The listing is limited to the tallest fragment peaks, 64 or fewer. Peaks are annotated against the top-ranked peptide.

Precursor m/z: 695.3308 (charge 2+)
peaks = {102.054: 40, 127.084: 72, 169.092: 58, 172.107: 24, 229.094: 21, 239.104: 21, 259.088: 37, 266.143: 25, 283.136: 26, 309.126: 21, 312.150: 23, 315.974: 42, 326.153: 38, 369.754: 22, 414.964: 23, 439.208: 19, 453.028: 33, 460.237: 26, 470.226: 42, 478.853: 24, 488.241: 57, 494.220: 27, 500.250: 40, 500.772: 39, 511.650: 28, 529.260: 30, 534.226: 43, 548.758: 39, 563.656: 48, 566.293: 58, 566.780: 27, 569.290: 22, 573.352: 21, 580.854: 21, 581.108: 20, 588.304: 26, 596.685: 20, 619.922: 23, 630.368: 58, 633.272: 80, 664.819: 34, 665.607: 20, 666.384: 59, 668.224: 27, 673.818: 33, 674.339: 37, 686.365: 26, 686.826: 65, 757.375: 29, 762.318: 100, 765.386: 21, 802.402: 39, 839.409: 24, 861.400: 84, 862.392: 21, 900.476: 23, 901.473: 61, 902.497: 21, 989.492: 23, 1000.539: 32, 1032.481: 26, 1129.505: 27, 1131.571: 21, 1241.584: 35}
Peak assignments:
mz,ion
102.054,a1
259.088,b2
529.260,b4
534.226,y4
566.293,y9++
633.272,y5
686.826,precursor-NH3++
757.375,b6
762.318,y6
839.409,b7-NH3
861.400,y7
1032.481,y8
1131.571,y9
Peptide call: EEVK[+43.0058]VEVEDDR (confidence 0.85)
Theoretical neutral mass: 1388.6420 Da
Precursor mass error: +3.7 ppm
Backbone bonds with an ion: 6 of 10
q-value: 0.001
Measured neutral mass: 1388.647 Da
Residues the ladder does not order: E8-R11

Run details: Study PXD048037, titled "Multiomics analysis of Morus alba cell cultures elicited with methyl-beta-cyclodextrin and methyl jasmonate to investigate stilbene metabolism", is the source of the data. Organism: Morus alba. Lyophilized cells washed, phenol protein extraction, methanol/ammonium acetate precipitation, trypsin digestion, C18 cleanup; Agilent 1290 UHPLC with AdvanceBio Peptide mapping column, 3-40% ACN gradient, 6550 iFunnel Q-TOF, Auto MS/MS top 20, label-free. The protein sample was treated with trypsin for digestion. Instrument = 6550 iFunnel Q-TOF LC/MS; fragmentation = CID.